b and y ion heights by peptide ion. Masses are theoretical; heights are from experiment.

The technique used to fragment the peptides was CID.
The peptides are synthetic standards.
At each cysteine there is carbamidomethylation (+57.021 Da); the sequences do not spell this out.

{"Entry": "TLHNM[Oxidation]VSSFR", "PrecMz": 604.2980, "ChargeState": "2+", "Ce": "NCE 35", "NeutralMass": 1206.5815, "peakList": {"352.198": [6, "b3"],"409.219": [3, "y3"],"466.241": [3, "b4"],"496.251": [6, "y4"],"497.232": [100, "y8^2+"],"553.774": [5, "y9^2+"],"595.320": [45, "y5"],"712.345": [3, "b6"],"742.355": [4, "y6"],"799.377": [2, "b7"],"856.398": [16, "y7"],"993.457": [4, "y8"],"1033.477": [1, "b9"]}}

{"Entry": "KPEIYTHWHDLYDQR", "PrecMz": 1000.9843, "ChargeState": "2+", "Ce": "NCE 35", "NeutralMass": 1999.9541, "peakList": {"303.178": [37, "y2"],"355.198": [6, "b3"],"418.204": [11, "y3"],"468.282": [6, "b4"],"528.269": [3, "b8^2+"],"566.762": [9, "y8^2+"],"581.268": [20, "y4"],"596.799": [3, "b9^2+"],"631.345": [9, "b5"],"635.292": [6, "y9^2+"],"654.312": [9, "b10^2+"],"685.815": [6, "y10^2+"],"694.352": [51, "y5"],"710.854": [6, "b11^2+"],"732.393": [6, "b6"],"767.347": [17, "y11^2+"],"792.386": [3, "b12^2+"],"809.379": [31, "y6"],"823.889": [20, "y12^2+"],"869.452": [49, "b7"],"888.410": [46, "y13^2+"],"913.928": [9, "b14^2+"],"936.937": [100, "y14^2+"],"946.438": [86, "y7"],"1055.531": [20, "b8"],"1132.517": [66, "y8"],"1192.590": [11, "b9"],"1269.576": [31, "y9"],"1307.617": [54, "b10"],"1370.624": [43, "y10"],"1533.687": [20, "y11"],"1583.764": [14, "b12"],"1646.771": [23, "y12"],"1698.791": [66, "b13"],"1826.850": [17, "b14"]}}

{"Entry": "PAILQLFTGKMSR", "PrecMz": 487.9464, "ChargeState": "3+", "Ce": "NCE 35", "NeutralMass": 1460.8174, "peakList": {"169.097": [12, "b2"],"175.119": [2, "y1"],"261.147": [1, "y4^2+"],"262.151": [3, "y2"],"282.181": [6, "b3"],"289.658": [1, "y5^2+"],"340.181": [5, "y6^2+"],"393.191": [6, "y3"],"395.265": [4, "b4"],"413.716": [5, "y7^2+"],"470.258": [14, "y8^2+"],"521.286": [2, "y4"],"523.324": [5, "b5"],"534.287": [7, "y9^2+"],"535.324": [10, "b10^2+"],"578.308": [7, "y5"],"590.829": [56, "y10^2+"],"600.844": [17, "b11^2+"],"636.408": [7, "b6"],"647.371": [100, "y11^2+"],"679.356": [11, "y6"],"682.890": [53, "y12^2+"],"783.476": [1, "b7"],"826.424": [5, "y7"],"939.508": [3, "y8"]}}

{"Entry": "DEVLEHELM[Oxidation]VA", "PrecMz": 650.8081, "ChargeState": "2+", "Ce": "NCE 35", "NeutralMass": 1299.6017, "peakList": {"189.123": [2, "y2"],"245.077": [2, "b2"],"336.159": [4, "y3"],"344.145": [2, "b3"],"528.773": [1, "y9^2+"],"556.750": [100, "b9^2+"],"586.272": [1, "b5"],"606.284": [91, "b10^2+"],"715.344": [2, "y6"],"844.387": [2, "y7"],"957.471": [3, "y8"],"965.457": [13, "b8"],"1112.493": [37, "b9"]}}

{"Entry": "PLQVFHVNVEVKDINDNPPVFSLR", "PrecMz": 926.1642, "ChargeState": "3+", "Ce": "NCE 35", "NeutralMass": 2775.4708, "peakList": {"311.190": [2, "y5^2+"],"339.203": [14, "b3"],"359.716": [1, "y6^2+"],"361.703": [3, "b6^2+"],"375.235": [10, "y3"],"408.242": [9, "y7^2+"],"411.237": [3, "b7^2+"],"438.271": [9, "b4"],"465.264": [3, "y8^2+"],"468.259": [5, "b8^2+"],"517.793": [5, "b9^2+"],"522.303": [13, "y4"],"579.799": [7, "y10^2+"],"582.314": [6, "b10^2+"],"585.340": [14, "b5"],"621.372": [6, "y5"],"631.848": [6, "b11^2+"],"636.341": [5, "y11^2+"],"693.854": [9, "y12^2+"],"695.896": [12, "b12^2+"],"718.425": [27, "y6"],"722.398": [17, "b6"],"753.409": [31, "b13^2+"],"757.902": [21, "y13^2+"],"807.436": [31, "y14^2+"],"809.951": [24, "b14^2+"],"815.477": [100, "y7"],"821.467": [26, "b7"],"866.973": [20, "b15^2+"],"929.520": [6, "y8"],"935.510": [10, "b8"],"978.513": [16, "y17^2+"],"981.508": [40, "b17^2+"],"1028.047": [19, "y18^2+"],"1030.034": [14, "b18^2+"],"1034.578": [20, "b9"],"1044.547": [24, "y9"],"1078.560": [14, "b19^2+"],"1096.577": [24, "y19^2+"],"1128.095": [12, "b20^2+"],"1158.590": [33, "y10"],"1163.621": [30, "b10"],"1170.111": [20, "y20^2+"],"1201.629": [9, "b21^2+"],"1219.645": [15, "y21^2+"],"1245.145": [11, "b22^2+"],"1262.689": [29, "b11"],"1271.674": [23, "y11"],"1283.674": [11, "y22^2+"],"1301.687": [11, "b23^2+"],"1340.216": [3, "y23^2+"],"1386.701": [12, "y12"],"1390.784": [2, "b12"],"1505.811": [2, "b13"],"1618.895": [2, "b14"]}}

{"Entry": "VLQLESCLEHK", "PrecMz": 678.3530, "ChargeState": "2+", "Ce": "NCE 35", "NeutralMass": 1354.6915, "peakList": {"213.160": [4, "b2"],"284.172": [23, "y2"],"341.218": [38, "b3"],"343.668": [8, "y5^2+"],"387.184": [2, "y6^2+"],"413.214": [10, "y3"],"451.705": [6, "y7^2+"],"454.302": [19, "b4"],"508.247": [12, "y8^2+"],"526.298": [19, "y4"],"572.277": [92, "y9^2+"],"583.345": [21, "b5"],"605.300": [6, "b10^2+"],"628.819": [54, "y10^2+"],"670.377": [13, "b6"],"686.329": [13, "y5"],"773.361": [87, "y6"],"830.408": [17, "b7"],"902.404": [94, "y7"],"943.492": [13, "b8"],"1015.488": [100, "y8"],"1072.534": [19, "b9"],"1143.546": [38, "y9"],"1209.593": [23, "b10"]}}

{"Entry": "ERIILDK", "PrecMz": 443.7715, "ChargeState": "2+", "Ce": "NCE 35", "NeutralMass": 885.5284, "peakList": {"147.113": [25, "y1"],"244.658": [6, "y4^2+"],"262.140": [27, "y2"],"286.151": [6, "b2"],"313.205": [1, "b5^2+"],"370.719": [4, "b6^2+"],"375.224": [17, "y3"],"379.250": [77, "y6^2+"],"399.235": [16, "b3"],"488.308": [5, "y4"],"512.319": [25, "b4"],"601.392": [8, "y5"],"625.403": [51, "b5"],"740.430": [100, "b6"],"757.493": [2, "y6"]}}

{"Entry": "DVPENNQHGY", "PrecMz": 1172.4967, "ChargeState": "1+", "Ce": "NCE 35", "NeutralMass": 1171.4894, "peakList": {"376.162": [3, "y3"],"504.220": [1, "y4"],"618.263": [4, "y5"],"732.306": [11, "y6"],"797.342": [2, "b7"],"861.349": [2, "y7"],"934.401": [23, "b8"],"958.401": [100, "y8"],"991.423": [14, "b9"],"1057.470": [42, "y9"]}}